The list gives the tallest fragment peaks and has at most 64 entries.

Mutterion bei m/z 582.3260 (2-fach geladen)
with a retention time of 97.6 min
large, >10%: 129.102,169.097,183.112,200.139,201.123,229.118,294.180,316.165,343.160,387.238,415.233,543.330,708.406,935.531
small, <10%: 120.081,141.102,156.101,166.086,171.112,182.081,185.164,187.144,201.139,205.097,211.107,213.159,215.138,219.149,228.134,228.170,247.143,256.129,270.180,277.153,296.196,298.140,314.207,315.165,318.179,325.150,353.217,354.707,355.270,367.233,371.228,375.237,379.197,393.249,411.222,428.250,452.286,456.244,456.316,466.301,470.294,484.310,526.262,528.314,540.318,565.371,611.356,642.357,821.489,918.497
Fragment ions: 120.08 (immonium F), 141.10 (int. PA-CO), 166.09 (y_1), 169.10 (int. PA), 200.14 (int. LN-CO), 201.12 (a_2), 211.11 (b_2-H2O), 219.15 (int. FV-CO), 228.13 (int. LN), 228.17 (int. VK), 229.12 (b_2), 247.14 (int. FV), 277.15 (y_2-NH3), 294.18 (y_2), 315.17 (a_3), 316.17 (int. PAF), 318.18 (int. AFV), 325.15 (b_3-H2O), 343.16 (b_3), 354.71 (y_6++), 375.24 (y_3-H2O), 393.25 (y_3), 415.23 (int. PAFV), 428.25 (a_4), 456.24 (b_4), 540.32 (y_4), 543.33 (int. PAFVK), 611.36 (y_5), 708.41 (y_6), 821.49 (y_7), 918.50 (y_8-NH3), 935.53 (y_8)
Proposed peptide: DLNIPAFVKF
Estimated confidence: firm
Formula: C57H86N12O14
Share of listed intensity explained: 75%
Bond coverage: 8 of 9
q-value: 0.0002
From protein: Cytoplasmic protein NCK2 (NCK2, O43639)
Protein's organism: Homo sapiens
Precursor neutral mass: 1162.637 Da
Residues the ladder does not order: D1-L2

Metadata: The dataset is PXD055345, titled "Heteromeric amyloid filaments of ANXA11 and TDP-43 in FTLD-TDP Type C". The sample comes from Homo sapiens. Conditions of this sample: material: prefrontal cortex, sarkosyl-insoluble filament extract; clinical group: FTLD-TDP type C; extract: sarkosyl-insoluble, chymotrypsin digest; fraction: 2. Proteolysis was carried out with chymotrypsin. Setup: Q Exactive Plus, HCD.